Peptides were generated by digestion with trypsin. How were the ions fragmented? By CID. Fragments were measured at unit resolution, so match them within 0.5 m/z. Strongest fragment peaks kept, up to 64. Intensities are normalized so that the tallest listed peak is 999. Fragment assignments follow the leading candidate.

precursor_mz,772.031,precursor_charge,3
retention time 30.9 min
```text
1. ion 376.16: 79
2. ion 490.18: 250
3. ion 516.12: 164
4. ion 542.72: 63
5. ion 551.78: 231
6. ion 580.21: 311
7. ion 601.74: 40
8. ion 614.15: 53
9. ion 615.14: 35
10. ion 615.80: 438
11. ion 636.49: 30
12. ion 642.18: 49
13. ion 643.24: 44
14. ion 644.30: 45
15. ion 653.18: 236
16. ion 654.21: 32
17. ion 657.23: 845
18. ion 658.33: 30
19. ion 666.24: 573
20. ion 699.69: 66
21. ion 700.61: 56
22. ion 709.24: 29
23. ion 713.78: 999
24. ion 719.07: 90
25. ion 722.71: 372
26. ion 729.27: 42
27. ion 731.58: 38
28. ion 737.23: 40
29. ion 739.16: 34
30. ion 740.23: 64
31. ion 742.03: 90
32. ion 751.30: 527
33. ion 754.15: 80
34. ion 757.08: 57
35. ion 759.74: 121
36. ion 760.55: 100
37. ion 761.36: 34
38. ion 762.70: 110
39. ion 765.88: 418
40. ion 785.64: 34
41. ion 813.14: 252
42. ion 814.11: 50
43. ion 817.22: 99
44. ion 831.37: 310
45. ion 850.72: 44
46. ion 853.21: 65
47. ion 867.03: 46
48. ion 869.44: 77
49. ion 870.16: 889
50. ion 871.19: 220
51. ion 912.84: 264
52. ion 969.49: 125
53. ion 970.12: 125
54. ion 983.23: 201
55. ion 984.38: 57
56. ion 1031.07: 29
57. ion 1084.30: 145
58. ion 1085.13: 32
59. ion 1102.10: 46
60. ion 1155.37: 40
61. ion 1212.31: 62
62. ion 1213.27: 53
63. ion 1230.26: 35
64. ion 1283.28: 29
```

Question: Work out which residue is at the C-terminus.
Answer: Residue: lysine (K).

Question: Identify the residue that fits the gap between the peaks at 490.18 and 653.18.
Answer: The separation is 163.00, consistent with tyrosine (Y) at residue mass 163.06.

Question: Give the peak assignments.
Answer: 376.16 y1 +K[TMT6plex], 490.18 y2 +N, 653.18 y3 +Y, 813.14 y4 +C[Carbamidomethyl], 870.16 y5 +G, 983.23 y6 +L, 1084.30 y7 +T, 1155.37 y8 +A, 850.72 y13^2+, 614.15 b3 +[TMT6plex]-C[Carbamidomethyl]SH, 1031.07 b6 +C[Carbamidomethyl]QE, 516.12 b6^2+, 1102.10 b7 +A, 551.78 b7^2+, 580.21 b8^2+ +G, 1230.26 b9 +A, 615.80 b9^2+, 666.24 b10^2+ +T, 722.71 b11^2+ +L, 751.30 b12^2+ +G, 831.37 b13^2+ +C[Carbamidomethyl], 912.84 b14^2+ +Y, 970.12 b15^2+ +N, 853.21 y5-NH3, 657.23 b10-H2O^2+, 713.78 b11-H2O^2+, 742.03 b12-H2O^2+, 765.88 prec-H2O^3+, 654.21 y3 iso1, 814.11 y4 iso1, 871.19 y5 iso1, 984.38 y6 iso1

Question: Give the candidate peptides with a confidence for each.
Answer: [TMT6plex]-C[Carbamidomethyl]SHC[Carbamidomethyl]QEAGATLGC[Carbamidomethyl]YNK[TMT6plex], 99%